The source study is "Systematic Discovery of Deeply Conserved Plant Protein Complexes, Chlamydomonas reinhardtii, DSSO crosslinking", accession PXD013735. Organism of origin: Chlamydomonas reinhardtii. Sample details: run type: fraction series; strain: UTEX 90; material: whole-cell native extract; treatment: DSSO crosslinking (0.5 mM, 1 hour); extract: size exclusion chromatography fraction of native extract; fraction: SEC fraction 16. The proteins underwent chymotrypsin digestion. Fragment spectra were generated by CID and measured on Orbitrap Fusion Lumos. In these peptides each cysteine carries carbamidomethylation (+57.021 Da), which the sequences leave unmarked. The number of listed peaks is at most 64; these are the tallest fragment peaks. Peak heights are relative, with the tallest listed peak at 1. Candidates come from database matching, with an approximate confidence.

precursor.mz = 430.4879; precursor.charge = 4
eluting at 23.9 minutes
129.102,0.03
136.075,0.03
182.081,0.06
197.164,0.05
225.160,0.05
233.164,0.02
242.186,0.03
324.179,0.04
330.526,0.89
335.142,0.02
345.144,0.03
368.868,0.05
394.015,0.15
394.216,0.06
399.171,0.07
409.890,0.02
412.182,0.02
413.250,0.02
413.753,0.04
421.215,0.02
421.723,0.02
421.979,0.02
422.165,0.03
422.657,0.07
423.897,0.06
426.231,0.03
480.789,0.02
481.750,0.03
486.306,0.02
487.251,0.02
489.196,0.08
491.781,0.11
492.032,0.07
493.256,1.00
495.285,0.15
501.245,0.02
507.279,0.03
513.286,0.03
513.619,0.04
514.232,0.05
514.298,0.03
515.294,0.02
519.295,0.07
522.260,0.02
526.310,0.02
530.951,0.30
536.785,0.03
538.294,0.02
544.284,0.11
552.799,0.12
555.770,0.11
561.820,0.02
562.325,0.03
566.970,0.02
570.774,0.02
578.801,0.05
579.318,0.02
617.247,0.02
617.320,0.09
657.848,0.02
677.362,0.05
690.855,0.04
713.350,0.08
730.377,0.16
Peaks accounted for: 182.081 y1 +Y; 495.285 y8++; 330.526 y8+++; 552.799 y9++ +D; 368.868 y9+++; 617.320 y10++ +E; 690.855 y11++ +F; 493.256 y12+++ +P; 530.951 y13+++ +L; 242.186 b2 +KL; 486.306 b4 +PF; 730.377 b6 +ED; 513.286 b13+++; 544.284 y9-NH3++; 225.160 b2-NH3; 713.350 b6-NH3; 426.231 precursor-NH3++++; 487.251 LPFE internal; 489.196 PFED internal; 136.075 Y immonium; 513.619 b13+++ 13C
Top hit: KLPFEDARPQRKAY (99%)
Modified residues: none
Elemental formula: C78H123N23O21
Matched intensity: 67%
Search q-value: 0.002
Protein: Large ribosomal subunit protein bL28c (CHLRE_06g265800v5, A8HWS8)
Protein's organism: Chlamydomonas reinhardtii